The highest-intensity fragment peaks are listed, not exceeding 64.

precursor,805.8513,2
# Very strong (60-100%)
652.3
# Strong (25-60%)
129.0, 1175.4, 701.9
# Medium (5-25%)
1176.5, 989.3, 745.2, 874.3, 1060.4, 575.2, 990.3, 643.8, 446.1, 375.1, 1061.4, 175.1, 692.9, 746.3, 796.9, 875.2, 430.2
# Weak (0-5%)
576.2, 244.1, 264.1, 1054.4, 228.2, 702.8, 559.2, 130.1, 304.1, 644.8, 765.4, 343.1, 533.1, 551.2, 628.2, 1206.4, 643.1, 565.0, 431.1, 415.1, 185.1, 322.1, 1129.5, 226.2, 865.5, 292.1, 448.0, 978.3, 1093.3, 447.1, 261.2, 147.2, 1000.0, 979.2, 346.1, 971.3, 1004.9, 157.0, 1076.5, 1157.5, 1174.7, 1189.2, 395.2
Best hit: KYRCTDCDYTTNK
Probability correct: 98%
Modifications: none
Calculated monoisotopic mass: 1609.6865 Da
Matched intensity: 43%
Cleavages seen: 6 of 12
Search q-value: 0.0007
Neutral mass: 1609.688 Da
Identified fragments: y1-H2O 129.0, y1 147.2, y2-NH3 244.1, y2 261.2, a2 264.1, b2 292.1, b3-H2O 430.2, y4-NH3 446.1, y4-NH3 M+1 447.1, b4 551.2, b9(2+) 575.2, b5 652.3, precursor-H2O(2+) 796.9, y9 1060.4, y9 M+1 1061.4

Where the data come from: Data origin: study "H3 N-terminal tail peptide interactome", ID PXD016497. The material is from Xenopus laevis. Conditions of this sample: material: egg extract; extract: biotinylated H3.3 N-terminal tail peptide pull-down, streptavidin beads. Digestion was done with trypsin. The measurements used Orbitrap Fusion as the mass spectrometer and HCD for fragmentation. Fragment m/z values are accurate only to about 0.5.